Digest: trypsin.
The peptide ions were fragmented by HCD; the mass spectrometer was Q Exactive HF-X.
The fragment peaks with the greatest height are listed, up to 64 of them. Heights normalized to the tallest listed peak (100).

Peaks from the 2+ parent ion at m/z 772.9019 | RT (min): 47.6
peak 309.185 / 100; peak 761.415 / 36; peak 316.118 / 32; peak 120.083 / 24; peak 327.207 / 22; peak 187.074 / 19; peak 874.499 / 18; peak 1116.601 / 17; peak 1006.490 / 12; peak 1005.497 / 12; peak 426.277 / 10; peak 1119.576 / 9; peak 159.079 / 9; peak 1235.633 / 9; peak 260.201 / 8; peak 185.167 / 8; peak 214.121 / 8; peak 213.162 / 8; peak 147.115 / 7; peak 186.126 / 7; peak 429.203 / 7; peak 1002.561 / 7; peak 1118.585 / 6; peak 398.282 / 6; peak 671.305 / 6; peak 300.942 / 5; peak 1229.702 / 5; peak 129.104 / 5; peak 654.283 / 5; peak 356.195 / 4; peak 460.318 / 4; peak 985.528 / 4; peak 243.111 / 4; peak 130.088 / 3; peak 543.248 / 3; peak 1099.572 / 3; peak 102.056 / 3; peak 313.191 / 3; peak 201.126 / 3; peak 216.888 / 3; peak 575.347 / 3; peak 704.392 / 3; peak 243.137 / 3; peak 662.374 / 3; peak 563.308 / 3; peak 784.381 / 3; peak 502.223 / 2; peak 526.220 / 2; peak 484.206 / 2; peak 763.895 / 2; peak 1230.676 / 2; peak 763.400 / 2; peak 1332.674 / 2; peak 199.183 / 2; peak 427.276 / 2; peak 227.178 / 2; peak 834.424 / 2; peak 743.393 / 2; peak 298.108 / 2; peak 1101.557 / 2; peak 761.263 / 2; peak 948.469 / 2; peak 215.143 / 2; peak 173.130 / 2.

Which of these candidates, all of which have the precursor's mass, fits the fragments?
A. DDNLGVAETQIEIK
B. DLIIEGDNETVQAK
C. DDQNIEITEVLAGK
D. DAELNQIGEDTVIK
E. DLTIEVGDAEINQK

D
Matched fragment ions of the b and y series: 2 for A, 1 for B, 1 for C, 14 for D and 1 for E.

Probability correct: 99%
Explained peaks:
- 147.115: y1
- 260.201: y2
- 460.318: y4
- 575.347: y5
- 704.392: y6
- 761.415: y7
- 874.499: y8
- 1002.561: y9
- 1116.601: y10
- 187.074: b2
- 316.118: b3
- 429.203: b4
- 543.248: b5
- 671.305: b6
- 129.104: y1-H2O
- 130.088: y1-NH3
- 985.528: y9-NH3
- 1099.572: y10-NH3
- 298.108: b3-H2O
- 526.220: b5-NH3
- 654.283: b6-NH3
- 159.079: a2
- 763.895: precursor-H2O²⁺
- 356.195: internal-LNQ
- 102.056: Imm-E